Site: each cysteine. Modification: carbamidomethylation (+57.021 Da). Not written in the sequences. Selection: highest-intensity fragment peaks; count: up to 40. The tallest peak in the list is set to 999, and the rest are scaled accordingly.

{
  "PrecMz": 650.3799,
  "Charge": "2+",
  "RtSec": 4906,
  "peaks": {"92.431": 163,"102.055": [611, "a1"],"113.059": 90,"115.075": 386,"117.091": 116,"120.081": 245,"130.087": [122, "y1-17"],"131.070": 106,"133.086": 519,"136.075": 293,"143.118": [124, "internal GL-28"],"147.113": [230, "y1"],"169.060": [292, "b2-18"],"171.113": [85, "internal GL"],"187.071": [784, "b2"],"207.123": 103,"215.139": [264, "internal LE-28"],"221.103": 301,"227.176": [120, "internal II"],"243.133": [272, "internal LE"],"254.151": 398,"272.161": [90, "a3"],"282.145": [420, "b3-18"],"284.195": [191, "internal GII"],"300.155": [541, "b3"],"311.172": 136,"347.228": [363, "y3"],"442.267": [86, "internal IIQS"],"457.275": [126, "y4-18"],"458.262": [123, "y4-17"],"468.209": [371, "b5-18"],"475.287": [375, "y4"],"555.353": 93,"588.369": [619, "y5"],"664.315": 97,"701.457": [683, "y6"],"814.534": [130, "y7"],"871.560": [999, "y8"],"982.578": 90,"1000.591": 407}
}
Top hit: EGLEGIIIQSLK - high, 99%
Modifications: none
Formula: C58H102N14O19
Calculated monoisotopic mass: 1298.7446 Da
Order not shown by the fragments: E1-G2, S10-L11

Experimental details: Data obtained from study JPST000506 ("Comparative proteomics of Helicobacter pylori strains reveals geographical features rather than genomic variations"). The protease here was trypsin.